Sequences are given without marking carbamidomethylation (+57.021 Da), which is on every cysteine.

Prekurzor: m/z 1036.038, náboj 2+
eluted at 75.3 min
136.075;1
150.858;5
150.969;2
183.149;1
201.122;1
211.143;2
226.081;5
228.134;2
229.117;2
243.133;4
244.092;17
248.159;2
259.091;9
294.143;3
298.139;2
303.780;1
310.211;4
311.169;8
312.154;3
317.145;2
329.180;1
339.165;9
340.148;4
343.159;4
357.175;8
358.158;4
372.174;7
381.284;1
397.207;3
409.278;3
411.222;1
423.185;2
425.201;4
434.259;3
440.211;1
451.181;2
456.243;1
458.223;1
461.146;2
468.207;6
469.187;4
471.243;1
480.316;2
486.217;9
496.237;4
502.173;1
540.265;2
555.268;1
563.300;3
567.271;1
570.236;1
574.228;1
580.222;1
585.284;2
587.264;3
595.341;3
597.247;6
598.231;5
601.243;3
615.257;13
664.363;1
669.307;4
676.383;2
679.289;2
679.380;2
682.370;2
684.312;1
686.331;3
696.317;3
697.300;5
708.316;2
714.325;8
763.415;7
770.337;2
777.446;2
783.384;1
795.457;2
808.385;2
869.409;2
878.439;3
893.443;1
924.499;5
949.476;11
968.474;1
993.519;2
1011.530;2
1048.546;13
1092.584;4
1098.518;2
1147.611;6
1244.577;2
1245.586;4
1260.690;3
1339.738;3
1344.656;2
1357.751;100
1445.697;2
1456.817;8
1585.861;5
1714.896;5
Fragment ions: 248.159 y2, 434.259 y4, 563.300 y5, 676.383 y6, 763.415 y7, 878.439 y8, 949.476 y9, 1048.546 y10, 1147.611 y11, 1260.690 y12, 1357.751 y13, 679.380 y13++, 1456.817 y14, 1585.861 y15, 1714.896 y16, 244.092 b2, 357.175 b3, 486.217 b4, 615.257 b5, 714.325 b6, 1339.738 y13-H2O, 226.081 b2-H2O, 339.165 b3-H2O, 340.148 b3-NH3, 468.207 b4-H2O, 469.187 b4-NH3, 597.247 b5-H2O, 598.231 b5-NH3, 696.317 b6-H2O, 697.300 b6-NH3, 329.180 a3, 458.223 a4, 587.264 a5, 686.331 a6, 183.149 internal PL-CO, 201.122 internal SI, 211.143 internal PL, 228.134 internal NI, 229.117 internal EV, 243.133 internal IE, 259.091 internal EE, 310.211 internal VPL, 358.158 internal EEV, 372.174 internal IEE, 409.278 internal VPLV, 471.243 internal IEEV, 480.316 internal PLVVA, 595.341 internal PLVVAD
Candidate sequences: {"ENIEEVPLVVADSIESVTK": 0.99}
PTMs: none; Matched intensity: 74%; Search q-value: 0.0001; Residues the ladder does not order: E1-N2, S16-V17, T18-K19

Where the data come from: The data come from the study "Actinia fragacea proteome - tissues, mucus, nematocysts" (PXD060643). The sample was sourced from Actinia fragacea. Protease: trypsin. Instrument: Q Exactive HF; fragmentation: HCD.